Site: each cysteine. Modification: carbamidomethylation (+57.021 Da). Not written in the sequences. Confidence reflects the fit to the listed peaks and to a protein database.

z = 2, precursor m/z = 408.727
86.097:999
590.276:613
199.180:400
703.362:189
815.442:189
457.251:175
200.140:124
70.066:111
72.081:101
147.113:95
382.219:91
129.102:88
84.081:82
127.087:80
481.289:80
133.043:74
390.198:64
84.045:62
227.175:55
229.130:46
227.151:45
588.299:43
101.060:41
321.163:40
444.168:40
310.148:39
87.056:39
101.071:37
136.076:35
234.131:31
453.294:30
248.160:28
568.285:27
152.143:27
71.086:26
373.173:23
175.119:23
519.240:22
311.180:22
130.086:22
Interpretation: IIAENEK (95%)
PTMs: none; Elemental formula: C35H61N9O13; Bond coverage: 5 of 6; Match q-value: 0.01; Protein match: Septal ring factor EnvC, activator of murein hydrolases AmiA and AmiB (SAMN05444388_101879, A0A1M5HIX9); Protein positions: 182-188; Order not fixed by the main ion series: N5-E6
Annotated peaks: 84.045 -> imm. E-H2O; 84.081 -> imm. K-NH3; 86.097 -> imm. L/I; 87.056 -> imm. N; 129.102 -> y1-H2O; 130.086 -> y1-NH3; 147.113 -> y1; 199.180 -> a2; 227.175 -> b2; 373.173 -> y3-NH3; 390.198 -> y3; 519.240 -> y4; 590.276 -> y5; 703.362 -> y6

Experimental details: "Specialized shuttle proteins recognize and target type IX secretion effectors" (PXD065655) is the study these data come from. In terms of species, the sample is from Flavobacterium johnsoniae. Conditions of this sample: strain: CJ1827 (streptomycin-resistant derivative of ATCC 17061); material: cell lysate; medium: Casitone Yeast Extract (CYE); extract: anti-GFP co-immunoprecipitation after DSSO cross-linking. Cleaved with trypsin. The mass spectrometer was Q Exactive Plus. Note that fragments of known charge are reported as if singly charged.